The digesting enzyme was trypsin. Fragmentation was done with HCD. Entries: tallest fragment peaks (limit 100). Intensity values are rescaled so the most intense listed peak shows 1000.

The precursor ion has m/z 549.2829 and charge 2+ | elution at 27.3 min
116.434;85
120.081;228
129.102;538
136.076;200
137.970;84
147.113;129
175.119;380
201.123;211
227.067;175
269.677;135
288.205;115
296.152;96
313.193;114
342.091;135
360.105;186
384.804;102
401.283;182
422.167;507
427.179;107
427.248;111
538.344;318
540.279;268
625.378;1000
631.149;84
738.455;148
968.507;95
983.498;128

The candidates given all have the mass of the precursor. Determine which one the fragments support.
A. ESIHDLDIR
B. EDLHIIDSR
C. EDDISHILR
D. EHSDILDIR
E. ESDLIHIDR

C (EDDISHILR). b and y ions matched to peaks: 3 for A, 3 for B, 11 for C, 3 for D and 3 for E.

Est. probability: 0.99
Annotation: y5 = 625.38 | y1 = 175.12 | y4 = 538.34 | precursor-H2O(2+) = 540.28 | internal IS = 201.12 | b3 = 360.11 | y3 = 401.28 | b2-H2O = 227.07 | y6 = 738.46 | y4(2+) = 269.68 | b3-H2O = 342.09 | y2 = 288.21 | y5(2+) = 313.19 | y7(2+) = 427.25 | y8 = 968.51